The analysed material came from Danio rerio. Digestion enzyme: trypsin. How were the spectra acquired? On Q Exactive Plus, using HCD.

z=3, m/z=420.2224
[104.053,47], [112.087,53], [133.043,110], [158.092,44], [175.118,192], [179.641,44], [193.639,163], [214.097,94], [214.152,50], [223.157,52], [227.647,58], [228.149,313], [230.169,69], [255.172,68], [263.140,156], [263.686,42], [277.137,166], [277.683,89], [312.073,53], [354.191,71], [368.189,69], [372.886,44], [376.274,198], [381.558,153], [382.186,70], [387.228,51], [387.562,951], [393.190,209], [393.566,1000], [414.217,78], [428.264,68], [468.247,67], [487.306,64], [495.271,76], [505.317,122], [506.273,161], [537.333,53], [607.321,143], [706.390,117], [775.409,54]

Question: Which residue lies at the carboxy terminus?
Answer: R, arginine.

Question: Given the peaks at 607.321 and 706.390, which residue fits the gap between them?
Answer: Gap 99.069: valine (V), residue mass 99.068.

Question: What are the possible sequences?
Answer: {"[TMT6plex]-RS[Phospho]VTLSMR": 0.99}

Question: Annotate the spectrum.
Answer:
175.118	y1
393.190	y3
506.273	y4
607.321	y5
706.390	y6
193.639	b1^2+
277.137	b2^2+
158.092	y1-NH3
775.409	y7-H3PO4
228.149	b2-H3PO4^2+
277.683	b3-H3PO4^2+
368.189	b4-H2O^2+
428.264	b6-H3PO4^2+
468.247	b6-H2O^2+
387.562	precursor-H3PO4^3+
414.217	precursor-H2O^3+
104.053	immonium M
112.087	immonium R-NH3
230.169	intact tag

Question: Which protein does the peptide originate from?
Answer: BCL2 interacting protein 3 like b (bnip3lb, Q58EQ7), residues 157 to 164.

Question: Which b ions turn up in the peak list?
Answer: b1 and b2.